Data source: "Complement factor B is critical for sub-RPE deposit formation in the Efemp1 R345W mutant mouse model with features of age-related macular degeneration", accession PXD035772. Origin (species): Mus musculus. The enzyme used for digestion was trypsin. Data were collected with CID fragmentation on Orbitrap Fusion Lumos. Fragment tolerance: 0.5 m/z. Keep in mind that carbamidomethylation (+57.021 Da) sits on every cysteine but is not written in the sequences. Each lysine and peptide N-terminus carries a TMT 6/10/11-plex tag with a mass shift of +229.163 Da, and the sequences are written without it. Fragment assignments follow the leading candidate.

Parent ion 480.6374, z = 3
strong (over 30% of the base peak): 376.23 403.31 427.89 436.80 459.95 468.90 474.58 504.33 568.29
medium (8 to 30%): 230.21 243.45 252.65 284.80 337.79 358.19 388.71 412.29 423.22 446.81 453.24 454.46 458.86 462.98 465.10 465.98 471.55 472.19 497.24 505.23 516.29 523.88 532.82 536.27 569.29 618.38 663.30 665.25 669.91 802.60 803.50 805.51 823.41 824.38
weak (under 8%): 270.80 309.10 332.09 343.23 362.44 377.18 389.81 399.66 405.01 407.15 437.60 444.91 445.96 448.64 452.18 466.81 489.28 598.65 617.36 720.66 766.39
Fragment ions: b7 2+ 468.90, y2 504.33, y1 376.23, b3 568.29, y6-H2O 2+ 427.89, b7-H2O 2+ 459.95, y6 2+ 436.80, prec-H2O 3+ 474.58, b6-H2O 2+ 403.31, b6 823.41, b6 2+ 412.29, y2 isotope 505.23, b8-H2O 2+ 523.88, y2 2+ 252.65, b3 isotope 569.29, y5 2+ 388.71, y4 2+ 337.79, b6 isotope 824.38, b8 2+ or y8-H2O 2+ 532.82, b1 358.19, y1 isotope 377.18, b5 766.39, y3 617.36
Proposed sequence: QPLPTGLQK
How sure: secure
Alternative assignments: none in contention
Mods: only the fixed ones
Chemical formula: C60[13C]8H116N14[15N]2O17
Source protein: Vacuolar protein sorting-associated protein 33A (Vps33a, Q9D2N9)
Taxon: Mus musculus
Observed mass: 1438.890 Da